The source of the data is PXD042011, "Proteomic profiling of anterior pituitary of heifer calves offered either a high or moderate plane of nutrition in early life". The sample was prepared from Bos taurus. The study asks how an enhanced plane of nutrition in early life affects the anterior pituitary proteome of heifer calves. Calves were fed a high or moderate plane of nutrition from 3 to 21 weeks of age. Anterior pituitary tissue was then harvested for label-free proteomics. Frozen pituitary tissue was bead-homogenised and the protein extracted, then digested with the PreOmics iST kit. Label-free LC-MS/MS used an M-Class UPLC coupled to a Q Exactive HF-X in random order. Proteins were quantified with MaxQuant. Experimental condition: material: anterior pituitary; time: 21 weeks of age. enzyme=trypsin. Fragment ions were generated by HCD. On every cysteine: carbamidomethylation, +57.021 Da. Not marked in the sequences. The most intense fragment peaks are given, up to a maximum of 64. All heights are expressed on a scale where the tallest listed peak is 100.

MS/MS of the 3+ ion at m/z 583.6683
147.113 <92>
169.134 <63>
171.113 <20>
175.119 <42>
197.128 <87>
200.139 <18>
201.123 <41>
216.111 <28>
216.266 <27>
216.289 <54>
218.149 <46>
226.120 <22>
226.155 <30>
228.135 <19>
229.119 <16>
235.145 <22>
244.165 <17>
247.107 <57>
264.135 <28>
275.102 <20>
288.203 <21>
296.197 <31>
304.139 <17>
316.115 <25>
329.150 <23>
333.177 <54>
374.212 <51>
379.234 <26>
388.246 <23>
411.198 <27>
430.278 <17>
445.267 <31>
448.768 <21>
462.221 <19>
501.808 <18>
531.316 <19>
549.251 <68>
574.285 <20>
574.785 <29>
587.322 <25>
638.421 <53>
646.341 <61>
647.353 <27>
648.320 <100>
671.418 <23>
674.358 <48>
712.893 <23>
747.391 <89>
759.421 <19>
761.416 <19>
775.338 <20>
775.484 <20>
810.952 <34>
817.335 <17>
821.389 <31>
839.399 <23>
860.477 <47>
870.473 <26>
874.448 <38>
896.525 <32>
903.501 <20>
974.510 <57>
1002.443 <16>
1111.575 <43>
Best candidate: KPVVTIHNLVVSEGEK (0.99)
Modified residues: none; Calculated mass: 1747.9832 Da; Precursor error: -0.1 ppm; Bonds covered: 12 of 15; From protein: FRAS1-related extracellular matrix protein 2 (FREM2, F1MFH3); Taxon: Bos taurus; Measured neutral mass: 1747.983 Da; Residues whose order the peaks leave open: V4-I6, G14-E15
Ion assignments: [(147.113, "y1"), (226.155, "b2"), (296.197, "int PVV"), (316.115, "int EGE"), (333.177, "y3"), (388.246, "b7++"), (445.267, "b8++"), (462.221, "y4"), (501.808, "b9++"), (549.251, "y5"), (638.421, "b6"), (648.320, "y6"), (712.893, "y13++"), (747.391, "y7"), (775.484, "b7"), (810.952, "y15++"), (860.477, "y8"), (974.510, "y9"), (1111.575, "y10")]
Likely interfering peptide: QYDIDEAIAK (2+, m/z 583.29): y2 218.149, y5 531.316, y6 646.341, y7 759.421, y8 874.448